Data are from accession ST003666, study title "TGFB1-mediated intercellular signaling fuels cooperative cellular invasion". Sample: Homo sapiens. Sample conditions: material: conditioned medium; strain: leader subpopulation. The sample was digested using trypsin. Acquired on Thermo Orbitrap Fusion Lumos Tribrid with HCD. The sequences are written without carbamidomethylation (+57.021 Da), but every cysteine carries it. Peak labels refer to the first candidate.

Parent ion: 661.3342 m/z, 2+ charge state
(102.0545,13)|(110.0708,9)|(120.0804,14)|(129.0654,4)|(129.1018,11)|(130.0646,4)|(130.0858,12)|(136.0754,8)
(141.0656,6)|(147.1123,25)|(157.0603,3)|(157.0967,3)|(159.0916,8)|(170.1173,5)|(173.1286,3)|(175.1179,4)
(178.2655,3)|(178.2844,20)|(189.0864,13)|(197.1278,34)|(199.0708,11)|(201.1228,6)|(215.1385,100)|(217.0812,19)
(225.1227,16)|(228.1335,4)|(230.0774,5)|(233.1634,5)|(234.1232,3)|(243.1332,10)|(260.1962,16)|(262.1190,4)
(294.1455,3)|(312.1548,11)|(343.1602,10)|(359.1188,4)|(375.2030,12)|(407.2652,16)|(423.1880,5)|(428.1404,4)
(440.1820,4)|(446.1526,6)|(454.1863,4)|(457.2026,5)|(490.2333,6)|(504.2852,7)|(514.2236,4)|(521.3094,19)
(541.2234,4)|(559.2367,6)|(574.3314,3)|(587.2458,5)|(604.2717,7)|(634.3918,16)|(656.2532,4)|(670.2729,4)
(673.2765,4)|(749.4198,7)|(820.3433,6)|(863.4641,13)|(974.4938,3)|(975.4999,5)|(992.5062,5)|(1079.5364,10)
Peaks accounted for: y1 +K (147.1123) | y2 +I (260.1962) | y3 +F (407.2652) | y4 +N (521.3094) | y5 +L (634.3918) | y6 +D (749.4198) | y7 +N (863.4641) | y8 +E (992.5062) | y9 +S (1079.5364) | b2 +EL (243.1332) | y1-18 (129.1018) | y1-17 (130.0858) | y4-17 (504.2852) | y8-18 (974.4938) | b2-18 (225.1227) | b3-18 (312.1548) | b6-18 (670.2729) | a1 (102.0545) | a2 (215.1385) | internal LS-28 (173.1286) | internal SE-28 (189.0864) | internal SE-18 (199.0708) | internal LS (201.1228) | internal SE (217.0812) | internal LN (228.1335) | internal ND (230.0774) | internal NF-28 (234.1232) | internal NF (262.1190) | internal NDL (343.1602) | internal END (359.1188) | internal LNF (375.2030) | internal SEND (446.1526) | internal NDLN (457.2026) | internal DLNF (490.2333) | imm(F) (120.0804)
Putative IDs:
1) ELSENDLNFIK | confident, 99%
PTMs: none
Monoisotopic mass: 1320.6561 Da
Share of listed intensity explained: 71%
Cleavages seen: 9 of 10
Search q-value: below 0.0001
Source protein: Elongation factor 2 (EEF2, P13639)
Protein positions: 80-90
Species: Homo sapiens
Termini: one end was not made by the enzyme
Order not fixed by the main ion series: E1-L2